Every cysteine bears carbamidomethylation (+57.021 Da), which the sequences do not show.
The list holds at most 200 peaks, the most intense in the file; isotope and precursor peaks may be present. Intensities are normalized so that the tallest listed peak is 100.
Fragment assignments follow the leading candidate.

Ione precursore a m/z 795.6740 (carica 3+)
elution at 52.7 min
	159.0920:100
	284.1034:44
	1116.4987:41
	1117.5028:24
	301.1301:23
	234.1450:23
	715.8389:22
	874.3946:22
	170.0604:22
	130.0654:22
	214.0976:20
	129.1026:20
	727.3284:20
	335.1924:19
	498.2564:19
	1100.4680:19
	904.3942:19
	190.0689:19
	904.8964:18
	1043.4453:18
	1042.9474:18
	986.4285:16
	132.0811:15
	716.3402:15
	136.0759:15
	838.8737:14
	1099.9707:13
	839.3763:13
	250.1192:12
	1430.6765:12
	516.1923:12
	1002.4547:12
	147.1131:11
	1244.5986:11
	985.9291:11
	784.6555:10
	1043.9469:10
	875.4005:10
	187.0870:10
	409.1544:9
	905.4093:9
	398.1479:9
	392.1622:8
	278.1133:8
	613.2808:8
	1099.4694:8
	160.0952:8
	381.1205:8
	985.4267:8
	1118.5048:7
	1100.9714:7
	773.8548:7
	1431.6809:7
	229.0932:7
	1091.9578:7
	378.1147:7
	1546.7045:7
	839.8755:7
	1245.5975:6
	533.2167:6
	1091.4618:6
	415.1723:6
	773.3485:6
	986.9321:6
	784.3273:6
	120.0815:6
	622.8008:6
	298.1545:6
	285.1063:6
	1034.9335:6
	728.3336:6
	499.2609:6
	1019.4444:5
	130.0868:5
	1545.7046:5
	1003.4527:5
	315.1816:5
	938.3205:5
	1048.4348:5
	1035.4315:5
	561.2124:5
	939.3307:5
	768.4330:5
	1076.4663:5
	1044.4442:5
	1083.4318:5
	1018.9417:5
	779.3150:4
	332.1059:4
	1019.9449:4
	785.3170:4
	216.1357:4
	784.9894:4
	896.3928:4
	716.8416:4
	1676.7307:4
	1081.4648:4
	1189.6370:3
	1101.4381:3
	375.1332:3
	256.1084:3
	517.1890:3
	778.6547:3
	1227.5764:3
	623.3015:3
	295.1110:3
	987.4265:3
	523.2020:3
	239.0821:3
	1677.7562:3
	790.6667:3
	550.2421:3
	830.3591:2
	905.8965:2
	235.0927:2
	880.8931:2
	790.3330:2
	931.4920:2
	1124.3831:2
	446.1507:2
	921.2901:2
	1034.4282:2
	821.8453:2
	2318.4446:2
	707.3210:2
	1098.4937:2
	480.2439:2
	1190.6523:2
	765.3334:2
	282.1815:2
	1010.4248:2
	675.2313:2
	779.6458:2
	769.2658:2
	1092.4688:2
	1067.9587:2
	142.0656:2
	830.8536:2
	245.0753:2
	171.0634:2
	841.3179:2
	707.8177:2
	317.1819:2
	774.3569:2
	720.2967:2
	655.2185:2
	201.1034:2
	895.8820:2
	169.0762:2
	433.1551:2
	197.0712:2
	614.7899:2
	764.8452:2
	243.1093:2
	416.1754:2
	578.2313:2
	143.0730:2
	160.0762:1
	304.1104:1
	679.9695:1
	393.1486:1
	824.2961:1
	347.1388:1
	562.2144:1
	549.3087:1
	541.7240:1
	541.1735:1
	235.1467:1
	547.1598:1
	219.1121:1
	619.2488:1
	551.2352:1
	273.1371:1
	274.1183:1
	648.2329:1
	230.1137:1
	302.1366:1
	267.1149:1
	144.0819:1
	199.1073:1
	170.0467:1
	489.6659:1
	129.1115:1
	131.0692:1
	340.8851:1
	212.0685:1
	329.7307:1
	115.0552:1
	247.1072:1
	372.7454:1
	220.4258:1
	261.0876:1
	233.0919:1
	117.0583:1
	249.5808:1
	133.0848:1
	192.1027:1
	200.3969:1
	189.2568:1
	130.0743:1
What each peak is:
| m/z | ion |
|---|---|
| 147.11 | y1 |
| 234.15 | y2 |
| 335.19 | y3 |
| 498.26 | y4 |
| 613.28 | y5 |
| 727.33 | y6 |
| 874.39 | y7 |
| 1002.45 | y8 |
| 1116.50 | y9 |
| 1244.60 | y10 |
| 622.80 | y10^2 |
| 1430.68 | y11 |
| 715.84 | y11^2 |
| 1545.70 | y12 |
| 773.35 | y12^2 |
| 1676.73 | y13 |
| 838.87 | y13^2 |
| 904.39 | y14^2 |
| 985.93 | y15^2 |
| 1042.95 | y16^2 |
| 1099.97 | y17^2 |
| 301.13 | b2 |
| 415.17 | b3 |
| 578.23 | b4 |
| 129.10 | y1-18 |
| 130.09 | y1-17 |
| 216.14 | y2-18 |
| 317.18 | y3-18 |
| 480.24 | y4-18 |
| 985.43 | y8-17 |
| 1098.49 | y9-18 |
| 1099.47 | y9-17 |
| 550.24 | y9-17^2 |
| 1227.58 | y10-17 |
| 707.32 | y11-17^2 |
| 764.85 | y12-17^2 |
| 830.36 | y13-17^2 |
| 895.88 | y14-17^2 |
| 1034.43 | y16-17^2 |
| 1091.46 | y17-17^2 |
| 284.10 | b2-17 |
| 398.15 | b3-17 |
| 561.21 | b4-17 |
| 938.32 | b7-17 |
| 273.14 | a2 |
| 229.09 | int(NN) |
| 243.11 | int(NQ) |
| 250.12 | int(NY-28) |
| 267.11 | int(YM-28) |
| 278.11 | int(NY) |
| 295.11 | int(YM) |
| 315.18 | int(WK) |
| 378.11 | int(MMD) |
| 409.15 | int(NYM) |
| 433.16 | int(MDW) |
| 523.20 | int(NNYM) |
| 120.08 | imm(F) |
| 136.08 | imm(Y) |
| 159.09 | imm(W) |
| 160.10 | imm(W) iso1 |
| 235.15 | y2 iso1 |
| 285.11 | b2-17 iso1 |
| 302.14 | b2 iso1 |
| 416.18 | b3 iso1 |
| 499.26 | y4 iso1 |
| 562.21 | b4-17 iso1 |
| 623.30 | y10^2 iso1 |
| 707.82 | y11-17^2 iso1 |
| 716.34 | y11^2 iso1 |
| 716.84 | y11^2 iso2 |
| 728.33 | y6 iso1 |
| 773.85 | y12^2 iso1 |
| 774.36 | y12^2 iso2 |
| 830.85 | y13-17^2 iso1 |
| 839.38 | y13^2 iso1 |
| 839.88 | y13^2 iso2 |
| 875.40 | y7 iso1 |
| 904.90 | y14^2 iso1 |
| 939.33 | b7-17 iso1 |
| 986.43 | y15^2 iso1 |
| 986.93 | y15^2 iso2 |
| 987.43 | y15^2 iso3 |
| 1003.45 | y8 iso1 |
| 1043.45 | y16^2 iso1 |
| 1043.95 | y16^2 iso2 |
| 1044.44 | y16^2 iso3 |
| 1091.96 | y17-17^2 iso1 |
| 1092.47 | y17-17^2 iso2 |
| 1100.47 | y17^2 iso1 |
| 1100.97 | y17^2 iso2 |
| 1117.50 | y9 iso1 |
| 1118.50 | y9 iso2 |
| 1245.60 | y10 iso1 |
| 1431.68 | y11 iso1 |
| 1546.70 | y12 iso1 |
Putative IDs: {"WNNYMMDWKNQFNDYTSK": "99%"}
Monoisotopic mass: 2383.9990 Da; Error: +0.5 ppm; Intensity explained: 72%; Measured neutral mass: 2384.000 Da

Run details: Taxonomy: Homo sapiens. Digested with trypsin. Fragmented by HCD.